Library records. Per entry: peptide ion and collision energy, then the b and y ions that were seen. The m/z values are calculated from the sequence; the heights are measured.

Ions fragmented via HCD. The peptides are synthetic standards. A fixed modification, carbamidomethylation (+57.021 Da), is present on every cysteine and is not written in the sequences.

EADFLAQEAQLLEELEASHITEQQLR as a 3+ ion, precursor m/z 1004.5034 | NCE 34
(175.119,97) y1,
(201.087,24) b2,
(288.203,15) y2,
(316.114,94) b3,
(416.262,22) y3,
(463.182,37) b4,
(544.320,39) y4,
(576.266,30) b5,
(656.336,13) y11^2,
(673.363,25) y5,
(712.878,28) y12^2,
(774.410,100) y6,
(841.921,22) y14^2,
(887.495,73) y7,
(898.463,30) y15^2,
(955.005,23) y16^2,
(1019.034,24) y17^2,
(1024.553,70) y8,
(1054.553,30) y18^2,
(1111.585,92) y9,
(1119.074,24) y19^2,
(1182.623,75) y10,
(1183.103,21) y20^2,
(1218.622,42) y21^2,
(1311.665,90) y11,
(1424.749,76) y12,
(1553.792,56) y13,
(1682.834,67) y14,
(1795.918,54) y15,
(1909.003,23) y16

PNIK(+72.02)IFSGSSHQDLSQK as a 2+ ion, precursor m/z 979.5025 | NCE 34
(147.113,43) y1,
(212.103,100) b2,
(325.187,58) b3,
(362.203,13) y3,
(525.303,56) b4,
(590.314,13) y5,
(718.373,10) y6,
(1086.517,12) y10,
(1173.549,38) y11,
(1320.618,65) y12,
(1433.702,29) y13

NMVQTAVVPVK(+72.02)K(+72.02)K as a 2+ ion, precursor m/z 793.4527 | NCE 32
(147.113,3) y1,
(246.091,55) b2,
(345.159,42) b3,
(347.229,20) y2,
(421.771,1) y6^2,
(471.305,1) y7^2,
(473.218,5) b4,
(547.345,22) y3,
(574.265,4) b5,
(621.377,1) y10^2,
(645.302,5) b6,
(646.413,4) y4,
(736.431,1) y12^2,
(743.466,100) y5,
(744.371,4) b7,
(842.535,32) y6,
(843.439,1) b8,
(940.492,1) b9,
(941.603,26) y7,
(1012.640,24) y8,
(1113.688,25) y9,
(1241.746,13) y10,
(1340.815,3) y11,
(1439.793,1) b12

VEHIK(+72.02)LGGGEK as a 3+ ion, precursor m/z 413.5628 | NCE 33
(147.113,42) y1,
(167.092,1) y3^2,
(195.603,3) y4^2,
(224.114,1) y5^2,
(229.118,5) b2,
(240.134,9) b4^2,
(276.155,8) y2,
(333.177,17) y3,
(340.192,4) b5^2,
(366.177,93) b3,
(390.198,29) y4,
(437.256,3) y8^2,
(447.220,100) y5,
(479.261,32) b4,
(505.785,13) y9^2,
(560.304,43) y6,
(570.306,3) y10^2,
(679.377,20) b5,
(760.420,27) y7,
(873.504,21) y8

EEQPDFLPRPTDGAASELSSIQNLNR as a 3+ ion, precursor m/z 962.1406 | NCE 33
(175.119,24) y1,
(259.092,10) b2,
(289.162,5) y2,
(387.151,8) b3,
(516.289,13) y4,
(644.347,17) y5,
(757.432,8) y6,
(844.464,17) y7,
(931.496,51) y8,
(1013.519,43) y19^2,
(1044.580,17) y9,
(1070.061,9) y20^2,
(1143.595,39) y21^2,
(1173.622,8) y10,
(1201.109,11) y22^2,
(1249.635,100) y23^2,
(1260.654,14) y11,
(1331.691,7) y12,
(1459.750,20) y14

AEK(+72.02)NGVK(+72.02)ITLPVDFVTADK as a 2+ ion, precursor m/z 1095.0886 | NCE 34
(147.113,40) y1,
(201.087,35) b2,
(262.140,26) y2,
(401.203,61) b3,
(434.225,66) y4,
(533.293,26) y5,
(680.361,33) y6,
(795.388,19) y7,
(991.509,100) y9,
(1205.641,44) y11,
(1318.725,46) y12,
(1518.841,30) y13

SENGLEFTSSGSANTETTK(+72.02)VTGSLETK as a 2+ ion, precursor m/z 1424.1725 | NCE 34
(147.113,11) y1,
(217.082,17) b2,
(248.160,42) y2,
(377.203,23) y3,
(388.146,33) b4,
(490.287,27) y4,
(501.230,15) b5,
(577.319,18) y5,
(630.273,8) b6,
(634.341,60) y6,
(735.388,100) y7,
(834.457,56) y8,
(1034.573,26) y9,
(1135.620,25) y10,
(1236.668,26) y11,
(1365.711,11) y12,
(1466.758,13) y13,
(1580.801,10) y14,
(1651.839,11) y15,
(1795.892,15) y17,
(1969.956,9) y19

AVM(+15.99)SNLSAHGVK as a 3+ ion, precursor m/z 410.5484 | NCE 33
(147.113,43) y1,
(171.113,56) b2,
(303.203,65) y3,
(440.262,66) y4,
(511.299,38) y5,
(598.331,100) y6,
(711.415,50) y7